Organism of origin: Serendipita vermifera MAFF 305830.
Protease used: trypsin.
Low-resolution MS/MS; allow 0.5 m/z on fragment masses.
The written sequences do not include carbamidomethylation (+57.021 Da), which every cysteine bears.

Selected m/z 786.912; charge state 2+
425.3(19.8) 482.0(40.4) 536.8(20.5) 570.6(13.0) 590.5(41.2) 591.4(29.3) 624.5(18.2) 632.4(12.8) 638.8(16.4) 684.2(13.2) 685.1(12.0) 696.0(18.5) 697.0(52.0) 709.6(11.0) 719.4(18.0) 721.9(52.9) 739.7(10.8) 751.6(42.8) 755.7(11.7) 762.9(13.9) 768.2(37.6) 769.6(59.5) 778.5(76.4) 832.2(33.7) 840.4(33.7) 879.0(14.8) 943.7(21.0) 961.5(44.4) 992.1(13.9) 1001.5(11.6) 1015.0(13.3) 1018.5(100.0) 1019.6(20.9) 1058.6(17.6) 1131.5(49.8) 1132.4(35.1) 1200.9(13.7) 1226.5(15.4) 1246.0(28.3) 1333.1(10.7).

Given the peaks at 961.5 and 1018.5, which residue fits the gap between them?
A gap of 57.0 fits glycine (G), residue mass 57.0.

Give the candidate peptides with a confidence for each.
IQSILGELENEATR
Confidence: 0.99

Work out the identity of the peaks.
425.3 -> b4-NH3, 590.5 -> y5, 719.4 -> y6, 832.2 -> y7, 961.5 -> y8, 1001.5 -> y9-NH3, 1018.5 -> y9, 1019.6 -> y9 iso1, 1131.5 -> y10, 1132.4 -> y10 iso1

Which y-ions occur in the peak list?
y5, y6, y7, y8, y9 and y10.

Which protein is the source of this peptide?
VIT domain-containing protein (M408DRAFT_325583, A0A0C2X7P5), residues 939 to 952.

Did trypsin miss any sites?
None.

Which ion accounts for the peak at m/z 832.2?
The peak at m/z 832.2 is the ion y7, which here means the last 7 residues (LENEATR), charge 1+.